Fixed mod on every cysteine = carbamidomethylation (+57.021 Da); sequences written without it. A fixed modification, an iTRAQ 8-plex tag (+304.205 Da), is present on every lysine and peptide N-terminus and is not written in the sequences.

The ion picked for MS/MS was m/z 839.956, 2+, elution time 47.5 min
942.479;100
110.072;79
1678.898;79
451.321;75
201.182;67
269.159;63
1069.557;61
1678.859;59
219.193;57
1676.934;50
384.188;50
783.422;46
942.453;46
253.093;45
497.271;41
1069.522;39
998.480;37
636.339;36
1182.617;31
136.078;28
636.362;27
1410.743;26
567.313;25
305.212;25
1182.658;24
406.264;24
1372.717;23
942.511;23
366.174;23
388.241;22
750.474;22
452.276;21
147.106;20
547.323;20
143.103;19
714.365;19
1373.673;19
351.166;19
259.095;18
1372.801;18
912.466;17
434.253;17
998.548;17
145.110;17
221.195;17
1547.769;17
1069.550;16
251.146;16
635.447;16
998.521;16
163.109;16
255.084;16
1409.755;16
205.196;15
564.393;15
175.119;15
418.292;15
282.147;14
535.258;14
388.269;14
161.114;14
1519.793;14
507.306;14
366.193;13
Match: TTEFTNAIIDHL
Estimated confidence: 0.99
Modified residues: only the fixed ones | Theoretical neutral mass: 1677.8881 Da | Bond coverage: 9 of 11 | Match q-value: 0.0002 | Order not shown by the fragments: T5-N6, H11-L12
Fragment matches:
942.479;100 <?>
110.072;79 <immonium H>
1678.898;79 <parent>
451.321;75 <?>
201.182;67 <?>
269.159;63 <y2>
1069.557;61 <?>
1678.859;59 <?>
219.193;57 <?>
1676.934;50 <?>
384.188;50 <y3>
783.422;46 <b4>
942.453;46 <?>
253.093;45 <?>
497.271;41 <y4>
1069.522;39 <?>
998.480;37 <?>
636.339;36 <?>
1182.617;31 <b8>
136.078;28 <?>
636.362;27 <b3>
1410.743;26 <b10>
567.313;25 <?>
305.212;25 <whole tag>
1182.658;24 <?>
406.264;24 <b1>
1372.717;23 <?>
942.511;23 <?>
366.174;23 <y3-H2O>
388.241;22 <?>
750.474;22 <?>
452.276;21 <?>
147.106;20 <?>
547.323;20 <?>
143.103;19 <?>
714.365;19 <?>
1373.673;19 <?>
351.166;19 <?>
259.095;18 <?>
1372.801;18 <?>
912.466;17 <?>
434.253;17 <?>
998.548;17 <?>
145.110;17 <?>
221.195;17 <?>
1547.769;17 <?>
1069.550;16 <b7>
251.146;16 <?>
635.447;16 <?>
998.521;16 <b6>
163.109;16 <?>
255.084;16 <?>
1409.755;16 <?>
205.196;15 <?>
564.393;15 <?>
175.119;15 <?>
418.292;15 <?>
282.147;14 <?>
535.258;14 <?>
388.269;14 <?>
161.114;14 <?>
1519.793;14 <?>
507.306;14 <b2>
366.193;13 <?>

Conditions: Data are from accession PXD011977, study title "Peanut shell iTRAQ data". The sample was prepared from Arachis hypogaea. Sample details: run type: fraction series; material: shell; extract: high-pH reversed-phase peptide fraction; itraq channels: mixed treatment conditions. Digest: trypsin. The instrument used was TripleTOF 5600.